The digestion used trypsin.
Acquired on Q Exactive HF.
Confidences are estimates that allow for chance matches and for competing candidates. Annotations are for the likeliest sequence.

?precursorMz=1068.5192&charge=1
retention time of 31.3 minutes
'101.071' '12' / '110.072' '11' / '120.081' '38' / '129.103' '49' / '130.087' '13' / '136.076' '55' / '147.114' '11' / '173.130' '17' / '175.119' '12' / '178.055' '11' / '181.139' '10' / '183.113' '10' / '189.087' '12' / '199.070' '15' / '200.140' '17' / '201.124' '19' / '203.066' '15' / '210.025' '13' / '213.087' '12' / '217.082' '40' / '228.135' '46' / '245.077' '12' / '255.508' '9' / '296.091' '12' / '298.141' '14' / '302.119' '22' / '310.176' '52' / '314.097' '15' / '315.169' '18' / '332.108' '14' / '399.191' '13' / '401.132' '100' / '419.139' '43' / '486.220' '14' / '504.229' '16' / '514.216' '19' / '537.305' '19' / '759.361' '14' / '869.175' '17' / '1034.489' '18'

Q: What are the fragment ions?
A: 129.103 y1-18 | 136.076 immonium Y | 147.114 y1 | 173.130 SI-28 internal | 183.113 SI-18 internal | 189.087 a2 | 200.140 IN-28 internal | 201.124 SI internal | 203.066 DS internal | 217.082 b2 | 228.135 IN internal | 310.176 y2 | 315.169 SIN internal | 332.108 b3 | 401.132 b4-18 | 419.139 b4 | 514.216 b5-18 | 537.305 y4 | 759.361 b7

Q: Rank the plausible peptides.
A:
1. DTDSINLYK | firm

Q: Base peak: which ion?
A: The peak at m/z 401.132 belongs to b4-18, i.e. the first 4 residues (DTDS), charge 1+ after loss of water.